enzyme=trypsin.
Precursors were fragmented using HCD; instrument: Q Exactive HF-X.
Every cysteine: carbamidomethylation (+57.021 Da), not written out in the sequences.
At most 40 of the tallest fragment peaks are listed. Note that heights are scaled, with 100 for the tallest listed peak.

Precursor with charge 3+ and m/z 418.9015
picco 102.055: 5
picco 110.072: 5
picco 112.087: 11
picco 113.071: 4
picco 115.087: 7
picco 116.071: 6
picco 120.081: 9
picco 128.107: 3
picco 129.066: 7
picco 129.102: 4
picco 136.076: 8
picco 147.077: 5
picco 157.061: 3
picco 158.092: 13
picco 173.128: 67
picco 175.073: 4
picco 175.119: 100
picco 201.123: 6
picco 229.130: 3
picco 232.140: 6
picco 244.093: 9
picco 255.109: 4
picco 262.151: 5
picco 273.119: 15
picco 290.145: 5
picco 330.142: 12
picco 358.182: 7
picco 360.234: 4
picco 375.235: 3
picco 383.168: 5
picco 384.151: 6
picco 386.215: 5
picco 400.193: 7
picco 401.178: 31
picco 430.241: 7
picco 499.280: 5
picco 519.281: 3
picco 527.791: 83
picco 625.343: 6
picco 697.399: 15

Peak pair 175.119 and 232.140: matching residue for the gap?
For a gap of 57.021, the match is glycine (G), with residue mass 57.021.

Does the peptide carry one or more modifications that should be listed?
No modifications to list.

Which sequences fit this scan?
SLGGSRPGLPTGR (confident, 99%)

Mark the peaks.
112.087 = imm. R-NH3; 158.092 = y1-NH3+; 173.128 = a2+; 175.119 = y1+; 201.123 = b2+; 232.140 = y2+; 358.182 = int. GGSR; 430.241 = y4+; 499.280 = y10++; 519.281 = y11-NH3++; 527.791 = y11++; 697.399 = y7+

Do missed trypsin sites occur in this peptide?
Missed sites: 0.